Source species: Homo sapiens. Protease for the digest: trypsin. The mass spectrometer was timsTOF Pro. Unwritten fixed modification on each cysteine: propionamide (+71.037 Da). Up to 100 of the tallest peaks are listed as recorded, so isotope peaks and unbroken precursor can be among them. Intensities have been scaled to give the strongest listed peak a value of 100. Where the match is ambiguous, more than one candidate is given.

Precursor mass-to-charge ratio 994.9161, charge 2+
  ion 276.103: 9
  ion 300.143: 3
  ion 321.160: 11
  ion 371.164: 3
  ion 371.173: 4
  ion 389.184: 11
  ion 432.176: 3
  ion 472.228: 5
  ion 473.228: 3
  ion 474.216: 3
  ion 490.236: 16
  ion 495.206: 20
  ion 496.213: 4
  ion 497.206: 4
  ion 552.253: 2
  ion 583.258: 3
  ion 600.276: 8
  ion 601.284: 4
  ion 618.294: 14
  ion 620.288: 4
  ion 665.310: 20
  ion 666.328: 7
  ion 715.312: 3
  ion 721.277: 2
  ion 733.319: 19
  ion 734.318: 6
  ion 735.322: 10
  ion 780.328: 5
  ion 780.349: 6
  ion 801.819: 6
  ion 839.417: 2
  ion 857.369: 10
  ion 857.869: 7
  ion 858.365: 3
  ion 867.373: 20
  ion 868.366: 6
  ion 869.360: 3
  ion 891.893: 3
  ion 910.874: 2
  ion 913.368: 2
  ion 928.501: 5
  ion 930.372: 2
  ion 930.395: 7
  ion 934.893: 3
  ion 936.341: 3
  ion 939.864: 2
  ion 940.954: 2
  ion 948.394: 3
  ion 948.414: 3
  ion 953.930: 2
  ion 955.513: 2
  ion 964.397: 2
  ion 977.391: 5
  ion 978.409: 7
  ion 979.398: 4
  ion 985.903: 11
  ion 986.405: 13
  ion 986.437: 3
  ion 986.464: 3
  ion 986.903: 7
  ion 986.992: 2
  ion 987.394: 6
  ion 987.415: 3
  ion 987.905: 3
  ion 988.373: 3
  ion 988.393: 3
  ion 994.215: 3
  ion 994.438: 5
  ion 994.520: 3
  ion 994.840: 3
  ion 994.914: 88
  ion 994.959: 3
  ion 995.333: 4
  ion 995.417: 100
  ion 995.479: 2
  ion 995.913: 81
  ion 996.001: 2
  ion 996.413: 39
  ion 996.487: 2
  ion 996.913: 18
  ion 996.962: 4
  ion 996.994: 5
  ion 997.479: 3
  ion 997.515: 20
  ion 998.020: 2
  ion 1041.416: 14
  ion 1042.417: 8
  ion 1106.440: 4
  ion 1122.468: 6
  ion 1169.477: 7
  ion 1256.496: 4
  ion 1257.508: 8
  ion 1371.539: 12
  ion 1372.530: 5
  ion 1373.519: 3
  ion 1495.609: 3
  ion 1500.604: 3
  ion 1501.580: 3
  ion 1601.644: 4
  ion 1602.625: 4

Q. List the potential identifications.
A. CTLTQDSQCSDGLCCK [0.99]

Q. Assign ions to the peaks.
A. b2+ (276.103), y2+ (321.160), b3-H2O+ (371.173), b3+ (389.184), int(TQDS) (432.176), b4-H2O+ (472.228), b4-H2O+ iso1 (473.228), b4+ (490.236), y3+ (495.206), y3+ iso1 (496.213), b5-H2O+ (600.276), b5-H2O+ iso1 (601.284), b5+ (618.294), y5+ (665.310), b6-H2O+ (715.312), b6+ (733.319), b6+ iso1 (734.318), y6+ (780.328), y14++ (857.369), y14++ iso1 (857.869), y14++ iso2 (858.365), y7+ (867.373), b8-H2O+ (930.395), b8+ (948.414), precursor-H2O++ (985.903), precursor-H2O++ iso1 (986.405), precursor-H2O++ iso2 (986.903), precursor++ (994.914), precursor++ iso1 (995.417), precursor++ iso2 (995.913), precursor++ iso3 (996.413), y8+ (1041.416), y8+ iso1 (1042.417), b9+ (1122.468), y9+ (1169.477), y10+ (1256.496), y11+ (1371.539)

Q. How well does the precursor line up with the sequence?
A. Expected m/z 994.9127; deviation +3.5 ppm.

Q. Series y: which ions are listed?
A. y2, y3, y5, y6, y7, y8, y9, y10, y11 and y14.

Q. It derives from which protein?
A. Disintegrin and metalloproteinase domain-containing protein 22 (ADAM22, Q9P0K1), residues 477 to 492.